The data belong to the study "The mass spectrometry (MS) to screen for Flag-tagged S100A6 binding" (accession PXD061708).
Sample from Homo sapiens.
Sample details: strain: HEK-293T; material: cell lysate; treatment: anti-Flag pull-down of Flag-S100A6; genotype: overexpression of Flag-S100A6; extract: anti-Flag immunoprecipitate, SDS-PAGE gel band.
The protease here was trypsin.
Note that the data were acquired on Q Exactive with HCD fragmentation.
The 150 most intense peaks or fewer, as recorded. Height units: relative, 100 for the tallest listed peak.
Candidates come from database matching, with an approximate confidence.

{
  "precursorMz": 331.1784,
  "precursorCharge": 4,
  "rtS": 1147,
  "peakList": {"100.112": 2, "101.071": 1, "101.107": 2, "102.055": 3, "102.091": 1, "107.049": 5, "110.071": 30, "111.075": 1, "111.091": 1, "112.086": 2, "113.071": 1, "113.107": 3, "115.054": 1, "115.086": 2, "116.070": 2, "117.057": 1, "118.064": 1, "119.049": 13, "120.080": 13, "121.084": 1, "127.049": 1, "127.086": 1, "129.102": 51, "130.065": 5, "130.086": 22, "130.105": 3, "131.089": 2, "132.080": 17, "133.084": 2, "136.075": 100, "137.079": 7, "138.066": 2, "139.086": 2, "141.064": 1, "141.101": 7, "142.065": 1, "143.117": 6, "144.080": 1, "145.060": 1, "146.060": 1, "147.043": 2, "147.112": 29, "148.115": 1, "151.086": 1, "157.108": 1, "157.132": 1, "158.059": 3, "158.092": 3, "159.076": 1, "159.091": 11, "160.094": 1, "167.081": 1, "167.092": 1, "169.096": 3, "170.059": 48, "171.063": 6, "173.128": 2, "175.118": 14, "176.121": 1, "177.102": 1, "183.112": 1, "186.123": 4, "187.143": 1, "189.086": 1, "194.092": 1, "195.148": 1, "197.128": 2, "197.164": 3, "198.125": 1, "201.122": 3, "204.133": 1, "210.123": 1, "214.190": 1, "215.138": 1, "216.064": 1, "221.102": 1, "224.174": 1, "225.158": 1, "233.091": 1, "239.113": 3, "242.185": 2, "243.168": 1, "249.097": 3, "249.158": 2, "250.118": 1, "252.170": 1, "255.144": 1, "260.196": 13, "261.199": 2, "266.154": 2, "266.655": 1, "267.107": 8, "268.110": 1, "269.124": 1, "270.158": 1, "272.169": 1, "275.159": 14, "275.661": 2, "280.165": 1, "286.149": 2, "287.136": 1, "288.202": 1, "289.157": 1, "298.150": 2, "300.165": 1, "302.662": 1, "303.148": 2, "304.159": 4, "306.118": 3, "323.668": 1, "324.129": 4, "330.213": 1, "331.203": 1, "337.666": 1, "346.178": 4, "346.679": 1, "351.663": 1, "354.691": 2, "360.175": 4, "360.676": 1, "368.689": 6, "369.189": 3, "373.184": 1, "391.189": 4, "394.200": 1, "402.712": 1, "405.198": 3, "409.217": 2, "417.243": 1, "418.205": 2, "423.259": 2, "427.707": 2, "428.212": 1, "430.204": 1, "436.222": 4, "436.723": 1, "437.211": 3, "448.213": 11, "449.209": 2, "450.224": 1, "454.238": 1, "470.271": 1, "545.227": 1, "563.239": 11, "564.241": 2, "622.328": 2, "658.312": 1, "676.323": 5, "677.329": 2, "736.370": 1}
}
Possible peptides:
  HEGLK[Carbamidomethyl]NYYLK - 85%
Mass error: +1.4 ppm
Share of listed intensity explained: 48%
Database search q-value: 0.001
Precursor neutral mass: 1320.684 Da
Peaks accounted for:
immonium Y: 136.075
y1-H2O: 129.102
immonium H: 110.071
y1: 147.112
y1-NH3: 130.086
y2: 260.196
b2: 267.107
immonium Y iso1: 137.079
b6++: 368.689
b6-NH3++: 360.175
b3: 324.129
a2: 239.113
y1-H2O iso1: 130.105
b3-H2O: 306.118
immonium E: 102.055
b4: 437.211
b2-H2O: 249.097
b6++ iso1: 369.189
y2-H2O: 242.185
immonium K: 101.107
y3: 423.259
y1-NH3 iso1: 131.089
b5: 622.328
a4: 409.217
y2 iso1: 261.199
b6-NH3++ iso1: 360.676
y1 iso1: 148.115
b7++: 450.224
immonium H iso1: 111.075
b6: 736.370
internal-GLK[Carbamidomethyl]N: 470.271
b5-H2O++: 302.662
y2-NH3: 243.168
b2 iso1: 268.110